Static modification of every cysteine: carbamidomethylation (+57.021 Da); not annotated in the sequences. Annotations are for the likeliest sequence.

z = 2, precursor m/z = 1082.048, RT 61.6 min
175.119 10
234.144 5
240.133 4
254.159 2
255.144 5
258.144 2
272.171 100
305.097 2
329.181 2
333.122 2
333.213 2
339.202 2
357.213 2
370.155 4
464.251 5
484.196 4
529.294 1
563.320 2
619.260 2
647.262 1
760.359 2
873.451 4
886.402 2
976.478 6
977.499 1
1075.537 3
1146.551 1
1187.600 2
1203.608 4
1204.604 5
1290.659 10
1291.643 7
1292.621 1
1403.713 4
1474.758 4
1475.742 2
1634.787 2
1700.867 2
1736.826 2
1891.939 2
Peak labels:
* 175.119 = y(1)
* 272.171 = y(2)
* 976.478 = y(9)
* 1075.537 = y(10)
* 1203.608 = y(12)
* 1290.659 = y(13)
* 1403.713 = y(14)
* 1474.758 = y(15)
* 1634.787 = y(16)
* 258.144 = b(2)
* 357.213 = b(3)
* 529.294 = b(5)
* 760.359 = b(7)
* 873.451 = b(8)
* 1187.600 = b(12)
* 1891.939 = b(19)
* 254.159 = y(2)-H2O
* 255.144 = y(2)-NH3
* 240.133 = b(2)-H2O
* 339.202 = b(3)-H2O
* 1475.742 = b(15)-NH3
* 329.181 = int AISG
* 333.122 = int ATC
* 1204.604 = y(12) 13C
Suggested sequence: KEVATCAISGAVGTFANVDPR
Assignment confidence: confident, 99%
Alternatives: none
PTMs: only the fixed ones | Formula: C92H151N27O31S | Matched intensity: 81% | Backbone bonds with an ion: 11 of 20 | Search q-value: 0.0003 | From protein: Adenylosuccinate lyase (SAMN04488557_1209, A0A1I7N3M6) | Neutral mass: 2162.081 Da | Residues whose order the peaks leave open: K1-E2, A4-T5, G10-A11, G13-D19

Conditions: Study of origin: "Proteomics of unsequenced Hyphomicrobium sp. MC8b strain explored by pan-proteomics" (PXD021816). The sample was taken from Hyphomicrobium sp. MC8b. The proteins underwent trypsin digestion. Measured on Q Exactive HF.